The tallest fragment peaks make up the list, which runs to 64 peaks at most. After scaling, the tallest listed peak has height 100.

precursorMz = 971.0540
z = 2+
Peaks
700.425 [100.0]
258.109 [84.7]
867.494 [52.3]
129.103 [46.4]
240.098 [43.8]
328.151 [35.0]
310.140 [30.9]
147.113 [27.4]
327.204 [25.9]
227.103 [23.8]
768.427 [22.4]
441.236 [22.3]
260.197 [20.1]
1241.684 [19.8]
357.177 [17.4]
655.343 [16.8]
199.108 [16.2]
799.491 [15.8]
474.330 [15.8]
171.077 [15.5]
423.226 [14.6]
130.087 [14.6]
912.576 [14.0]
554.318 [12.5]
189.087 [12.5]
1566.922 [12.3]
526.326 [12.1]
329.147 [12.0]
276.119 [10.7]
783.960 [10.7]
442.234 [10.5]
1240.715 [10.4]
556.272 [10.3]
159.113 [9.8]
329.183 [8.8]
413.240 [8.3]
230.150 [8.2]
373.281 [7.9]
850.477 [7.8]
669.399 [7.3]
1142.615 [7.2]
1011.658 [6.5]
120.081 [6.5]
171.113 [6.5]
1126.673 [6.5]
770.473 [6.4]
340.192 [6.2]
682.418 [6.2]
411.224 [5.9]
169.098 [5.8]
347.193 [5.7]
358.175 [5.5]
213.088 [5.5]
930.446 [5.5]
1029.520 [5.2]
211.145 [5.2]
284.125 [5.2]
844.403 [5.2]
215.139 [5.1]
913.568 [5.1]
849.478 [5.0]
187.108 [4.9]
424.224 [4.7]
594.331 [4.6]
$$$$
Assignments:
- y1, 147.11
- y2, 260.20
- y3, 373.28
- y4, 474.33
- y6, 700.43
- y7, 799.49
- y8, 912.58
- y10, 1126.67
- y11, 1240.72
- y14, 1566.92
- y14²⁺, 783.96
- b2, 189.09
- b3, 276.12
- b9, 930.45
- b10, 1029.52
- b11, 1142.62
- b12, 1241.68
- y1-H2O, 129.10
- y1-NH3, 130.09
- y6-H2O, 682.42
- b2-H2O, 171.08
- b3-H2O, 258.11
- b4-H2O, 357.18
- int SV-CO, 159.11
- int SV-H2O, 169.10
- int PT-CO, 171.11
- int SV, 187.11
- int PT, 199.11
- int TL, 215.14
- int PE, 227.10
- int TK, 230.15
- int PET-H2O, 310.14
- int PTK, 327.20
- int PET, 328.15
- int NDV, 329.15
- int KND, 358.18
- int PETL, 441.24
- int PETLL, 554.32
- int PTKND, 556.27
- int PTKNDV, 655.34
Peptide call: STSVPTKNDVLVPETLLK
Assignment confidence: 0.99
PTMs: none | Intensity explained: 74% | Organism: Neurospora crassa | Measured neutral mass: 1940.093 Da

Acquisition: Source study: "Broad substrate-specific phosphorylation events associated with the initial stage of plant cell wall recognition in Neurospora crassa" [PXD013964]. Species of origin: Neurospora crassa. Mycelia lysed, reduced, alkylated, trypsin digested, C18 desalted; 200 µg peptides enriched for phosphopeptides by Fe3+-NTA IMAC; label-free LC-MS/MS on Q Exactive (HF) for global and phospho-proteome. Recorded for this sample: strain: FGSC 2489; genotype: wild type; medium: Vogel's salts, pre-grown on 2% sucrose; treatment: D-galacturonic acid + L-rhamnose; dose: 1 mM each; time: 2 minute. The digest was prepared with trypsin.